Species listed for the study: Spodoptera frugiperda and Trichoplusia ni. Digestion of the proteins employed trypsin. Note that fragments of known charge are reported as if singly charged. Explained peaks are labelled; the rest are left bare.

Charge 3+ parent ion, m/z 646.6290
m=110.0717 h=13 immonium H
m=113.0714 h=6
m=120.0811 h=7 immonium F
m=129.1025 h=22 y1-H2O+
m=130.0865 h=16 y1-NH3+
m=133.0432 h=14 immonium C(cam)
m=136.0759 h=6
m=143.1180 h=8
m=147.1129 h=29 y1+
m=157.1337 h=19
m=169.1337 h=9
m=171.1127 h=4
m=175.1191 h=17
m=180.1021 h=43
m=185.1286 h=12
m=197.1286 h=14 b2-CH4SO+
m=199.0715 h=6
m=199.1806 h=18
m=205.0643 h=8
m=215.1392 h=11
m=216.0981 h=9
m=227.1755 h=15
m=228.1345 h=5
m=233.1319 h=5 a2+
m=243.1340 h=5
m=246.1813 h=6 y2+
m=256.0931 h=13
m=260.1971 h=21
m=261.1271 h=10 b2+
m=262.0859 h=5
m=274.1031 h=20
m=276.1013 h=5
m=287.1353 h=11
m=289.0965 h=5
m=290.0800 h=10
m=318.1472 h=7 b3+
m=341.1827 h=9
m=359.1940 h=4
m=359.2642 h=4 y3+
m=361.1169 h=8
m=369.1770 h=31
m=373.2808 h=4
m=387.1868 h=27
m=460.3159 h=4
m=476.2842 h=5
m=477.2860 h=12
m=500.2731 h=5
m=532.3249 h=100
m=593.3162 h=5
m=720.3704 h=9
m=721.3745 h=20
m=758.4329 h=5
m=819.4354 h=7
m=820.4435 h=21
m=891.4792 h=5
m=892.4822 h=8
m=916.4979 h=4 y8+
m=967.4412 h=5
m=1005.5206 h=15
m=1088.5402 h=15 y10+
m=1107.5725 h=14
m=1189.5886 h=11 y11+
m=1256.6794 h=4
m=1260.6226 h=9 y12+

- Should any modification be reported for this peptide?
  Modified: yes (oxidation on M2 and carbamidomethylation on C5).

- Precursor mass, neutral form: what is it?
  The calculation (m/z − 1.00728) × 3 returns 1936.865 Da.

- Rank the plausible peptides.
  IM(ox)GAC(cam)EATGDSAHFDLVK
P(correct): 99%

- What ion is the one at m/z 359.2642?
  Identity of m/z 359.2642: y3+ - the last 3 residues (LVK), charge 1+.

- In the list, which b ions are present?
  b2 and b3.